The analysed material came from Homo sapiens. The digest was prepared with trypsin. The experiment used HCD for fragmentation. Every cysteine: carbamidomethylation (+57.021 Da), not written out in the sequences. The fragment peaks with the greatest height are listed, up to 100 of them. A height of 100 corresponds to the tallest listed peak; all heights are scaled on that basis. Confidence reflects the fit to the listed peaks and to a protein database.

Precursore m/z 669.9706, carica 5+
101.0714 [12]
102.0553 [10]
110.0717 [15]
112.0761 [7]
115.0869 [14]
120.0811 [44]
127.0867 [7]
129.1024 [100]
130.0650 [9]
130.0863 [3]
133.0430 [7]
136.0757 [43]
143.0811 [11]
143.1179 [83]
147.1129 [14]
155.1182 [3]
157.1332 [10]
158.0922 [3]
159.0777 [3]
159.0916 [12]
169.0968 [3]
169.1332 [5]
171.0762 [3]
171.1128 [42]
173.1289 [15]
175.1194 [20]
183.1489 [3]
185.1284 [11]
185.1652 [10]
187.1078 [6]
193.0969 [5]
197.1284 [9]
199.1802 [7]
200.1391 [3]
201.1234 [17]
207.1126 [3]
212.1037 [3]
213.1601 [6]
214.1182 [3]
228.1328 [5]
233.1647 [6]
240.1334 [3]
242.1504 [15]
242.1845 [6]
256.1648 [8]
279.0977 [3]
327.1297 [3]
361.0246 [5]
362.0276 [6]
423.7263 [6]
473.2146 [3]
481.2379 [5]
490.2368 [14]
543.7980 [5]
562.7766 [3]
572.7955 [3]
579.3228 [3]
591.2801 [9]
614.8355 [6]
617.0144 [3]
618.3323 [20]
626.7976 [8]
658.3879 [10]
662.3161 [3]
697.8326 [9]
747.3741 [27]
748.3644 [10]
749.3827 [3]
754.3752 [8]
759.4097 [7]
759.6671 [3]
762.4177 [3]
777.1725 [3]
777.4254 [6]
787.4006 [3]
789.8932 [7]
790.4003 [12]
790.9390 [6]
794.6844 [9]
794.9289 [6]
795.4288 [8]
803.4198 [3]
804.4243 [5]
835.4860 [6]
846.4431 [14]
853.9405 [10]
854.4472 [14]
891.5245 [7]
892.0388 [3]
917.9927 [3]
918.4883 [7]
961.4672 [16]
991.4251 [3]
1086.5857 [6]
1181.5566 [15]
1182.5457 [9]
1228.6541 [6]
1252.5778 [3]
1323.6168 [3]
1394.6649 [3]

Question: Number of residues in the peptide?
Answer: Residue count: 33.

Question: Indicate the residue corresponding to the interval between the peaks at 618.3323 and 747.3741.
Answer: They sit 129.0418 apart, and that matches glutamate (E) (residue mass 129.0426).

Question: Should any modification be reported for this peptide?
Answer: Nope.

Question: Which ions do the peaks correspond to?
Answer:
102.0553	E immonium
136.0757	Y immonium
143.1179	a2
158.0922	y1-NH3
171.1128	b2
175.1194	y1
214.1182	int(AAA)
242.1504	b3
256.1648	int(LAA)
423.7263	y7++
473.2146	y4-NH3
481.2379	y8++
490.2368	y4
562.7766	y9++
591.2801	y10++
618.3323	y5
626.7976	y11++
662.3161	y12++
697.8326	y13++
747.3741	y6
754.3752	y14++
789.8932	y15++
790.4003	y15++ M+1
846.4431	y7
853.9405	y16++
854.4472	y16++ M+1
917.9927	y17++
918.4883	y17++ M+1
961.4672	y8
1181.5566	y10
1252.5778	y11
1323.6168	y12
1394.6649	y13

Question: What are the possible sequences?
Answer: AVAASKERSGVSLAALKKALAAAGYDVEKNNSR
Confidence: 99%

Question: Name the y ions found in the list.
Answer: y1, y4, y5, y6, y7, y8, y9, y10, y11, y12, y13, y14, y15, y16 and y17.

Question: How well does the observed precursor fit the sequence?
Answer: Theoretical m/z 669.9706; mass error 0.0 ppm.

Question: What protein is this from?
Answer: Histone H1.4 (H1-4, P10412), residues 47 to 79; it is shared, with other genes numbering 2.